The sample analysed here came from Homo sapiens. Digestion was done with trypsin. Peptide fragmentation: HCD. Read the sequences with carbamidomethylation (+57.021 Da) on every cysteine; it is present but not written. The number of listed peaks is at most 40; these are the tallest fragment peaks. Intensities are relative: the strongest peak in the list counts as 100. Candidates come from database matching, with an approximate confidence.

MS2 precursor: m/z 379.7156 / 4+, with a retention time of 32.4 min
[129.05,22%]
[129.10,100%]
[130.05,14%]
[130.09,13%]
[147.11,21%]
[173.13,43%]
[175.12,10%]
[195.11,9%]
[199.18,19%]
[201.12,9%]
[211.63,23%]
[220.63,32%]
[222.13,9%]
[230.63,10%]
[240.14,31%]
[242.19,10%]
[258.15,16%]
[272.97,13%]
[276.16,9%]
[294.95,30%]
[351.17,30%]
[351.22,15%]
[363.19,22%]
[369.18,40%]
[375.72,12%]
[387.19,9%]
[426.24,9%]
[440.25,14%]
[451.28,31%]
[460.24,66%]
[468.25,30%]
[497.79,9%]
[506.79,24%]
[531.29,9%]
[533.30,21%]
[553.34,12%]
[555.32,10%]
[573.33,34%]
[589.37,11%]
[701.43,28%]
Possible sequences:
1. EKEVESLKLPSEK, 99%
Modified residues: none
Intensity explained: 65%
Backbone bonds with an ion: 9 of 12
Peaks accounted for:
[129.05,22%] <n/a>
[129.10,100%] <y1-H2O>
[130.05,14%] <n/a>
[130.09,13%] <y1-NH3>
[147.11,21%] <y1>
[173.13,43%] <int. SL-CO>
[175.12,10%] <n/a>
[195.11,9%] <n/a>
[199.18,19%] <n/a>
[201.12,9%] <int. SL>
[211.63,23%] <n/a>
[220.63,32%] <n/a>
[222.13,9%] <n/a>
[230.63,10%] <y4²⁺>
[240.14,31%] <b2-H2O>
[242.19,10%] <int. LK>
[258.15,16%] <b2>
[272.97,13%] <n/a>
[276.16,9%] <y2>
[294.95,30%] <n/a>
[351.17,30%] <n/a>
[351.22,15%] <y6²⁺>
[363.19,22%] <y3>
[369.18,40%] <b3-H2O>
[375.72,12%] <n/a>
[387.19,9%] <b3>
[426.24,9%] <n/a>
[440.25,14%] <n/a>
[451.28,31%] <y8²⁺>
[460.24,66%] <y4>
[468.25,30%] <b4-H2O>
[497.79,9%] <n/a>
[506.79,24%] <y9-H2O²⁺>
[531.29,9%] <n/a>
[533.30,21%] <n/a>
[553.34,12%] <n/a>
[555.32,10%] <y5-H2O>
[573.33,34%] <y5>
[589.37,11%] <n/a>
[701.43,28%] <y6>